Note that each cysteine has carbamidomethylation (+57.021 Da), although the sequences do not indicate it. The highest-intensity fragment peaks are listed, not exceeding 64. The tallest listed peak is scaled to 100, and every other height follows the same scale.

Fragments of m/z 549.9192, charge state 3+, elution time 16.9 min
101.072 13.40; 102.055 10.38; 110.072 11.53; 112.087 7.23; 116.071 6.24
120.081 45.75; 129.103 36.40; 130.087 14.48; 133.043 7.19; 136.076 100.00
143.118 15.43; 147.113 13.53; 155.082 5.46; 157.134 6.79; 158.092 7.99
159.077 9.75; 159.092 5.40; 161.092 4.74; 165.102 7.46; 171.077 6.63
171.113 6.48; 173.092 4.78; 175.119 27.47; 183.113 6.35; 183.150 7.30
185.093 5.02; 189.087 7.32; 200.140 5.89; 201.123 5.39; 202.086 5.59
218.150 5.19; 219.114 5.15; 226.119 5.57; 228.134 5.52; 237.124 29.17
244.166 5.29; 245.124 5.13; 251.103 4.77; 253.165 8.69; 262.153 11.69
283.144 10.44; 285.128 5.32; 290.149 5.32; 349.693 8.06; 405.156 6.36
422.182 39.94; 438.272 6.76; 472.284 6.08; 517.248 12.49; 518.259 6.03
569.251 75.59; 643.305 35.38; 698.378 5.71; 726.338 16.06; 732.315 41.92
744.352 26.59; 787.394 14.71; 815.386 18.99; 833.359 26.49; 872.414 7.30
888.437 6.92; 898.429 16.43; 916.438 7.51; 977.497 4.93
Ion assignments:
| m/z | ion |
|---|---|
| 175.119 | y1 |
| 262.153 | y2 |
| 422.182 | y3 |
| 569.251 | y4 |
| 285.128 | y4++ |
| 732.315 | y5 |
| 833.359 | y6 |
| 643.305 | b5 |
| 744.352 | b6 |
| 815.386 | b7 |
| 916.438 | b8 |
| 158.092 | y1-NH3 |
| 245.124 | y2-NH3 |
| 405.156 | y3-NH3 |
| 253.165 | b2-NH3 |
| 726.338 | b6-H2O |
| 898.429 | b8-H2O |
| 787.394 | a7 |
| 888.437 | a8 |
| 155.082 | internal TA-H2O |
| 173.092 | internal TA |
| 102.055 | Imm-E |
| 112.087 | Imm-R-NH3 |
| 120.081 | Imm-F |
| 133.043 | Imm-C(cam) |
| 136.076 | Imm-Y |
Ranked matches: {"LREEDTATYFCSR": 0.99}
PTMs: only the fixed ones | Theoretical neutral mass: 1646.7359 Da | Backbone bonds with an ion: 8 of 12 | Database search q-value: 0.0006 | Precursor neutral mass: 1646.736 Da | Stretches of unproven order: L1-D5

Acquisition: Enzyme used for proteolysis: trypsin. Mass spectrometer Q Exactive HF, fragmentation HCD.